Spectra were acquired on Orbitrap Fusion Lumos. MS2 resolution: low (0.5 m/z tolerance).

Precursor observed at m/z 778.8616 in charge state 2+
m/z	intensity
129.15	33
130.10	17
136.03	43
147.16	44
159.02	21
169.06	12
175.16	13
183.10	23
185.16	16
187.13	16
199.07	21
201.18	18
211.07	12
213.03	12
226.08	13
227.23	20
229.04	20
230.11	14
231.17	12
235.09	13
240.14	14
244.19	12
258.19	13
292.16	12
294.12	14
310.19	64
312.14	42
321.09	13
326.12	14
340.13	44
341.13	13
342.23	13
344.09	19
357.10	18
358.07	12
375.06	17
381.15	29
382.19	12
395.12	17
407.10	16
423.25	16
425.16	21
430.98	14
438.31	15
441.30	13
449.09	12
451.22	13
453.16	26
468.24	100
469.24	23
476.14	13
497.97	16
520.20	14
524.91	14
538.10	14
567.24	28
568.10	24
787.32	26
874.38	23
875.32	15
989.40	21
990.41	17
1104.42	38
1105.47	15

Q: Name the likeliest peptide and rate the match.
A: [Ammonia-loss]-QDILDDSGYVSAYK
Assignment confidence: 99%
Alternatives: none in contention

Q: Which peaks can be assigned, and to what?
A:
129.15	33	y1-18
130.10	17	?
136.03	43	Imm-Y
147.16	44	y1
159.02	21	?
169.06	12	?
175.16	13	?
183.10	23	?
185.16	16	?
187.13	16	?
199.07	21	a2
201.18	18	?
211.07	12	?
213.03	12	?
226.08	13	?
227.23	20	?
229.04	20	?
230.11	14	?
231.17	12	?
235.09	13	?
240.14	14	?
244.19	12	?
258.19	13	?
292.16	12	y2-18
294.12	14	?
310.19	64	y2
312.14	42	a3
321.09	13	?
326.12	14	?
340.13	44	b3
341.13	13	?
342.23	13	?
344.09	19	?
357.10	18	?
358.07	12	?
375.06	17	?
381.15	29	y3
382.19	12	?
395.12	17	?
407.10	16	?
423.25	16	?
425.16	21	a4
430.98	14	?
438.31	15	?
441.30	13	?
449.09	12	?
451.22	13	?
453.16	26	b4
468.24	100	y4
469.24	23	y4 iso1
476.14	13	?
497.97	16	?
520.20	14	?
524.91	14	?
538.10	14	?
567.24	28	y5
568.10	24	?
787.32	26	y7
874.38	23	y8
875.32	15	y8 iso1
989.40	21	y9
990.41	17	?
1104.42	38	y10
1105.47	15	y10 iso1

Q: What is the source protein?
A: Tubulin polymerization-promoting protein family member 3 (Tppp3, Q9CRB6), residues 152 to 165.

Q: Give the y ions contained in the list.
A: y1, y2, y3, y4, y5, y7, y8, y9 and y10.

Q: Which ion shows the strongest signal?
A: At m/z 468.24: y4, corresponding to the last 4 residues (SAYK), charge 1+.

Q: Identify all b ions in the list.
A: b3 and b4.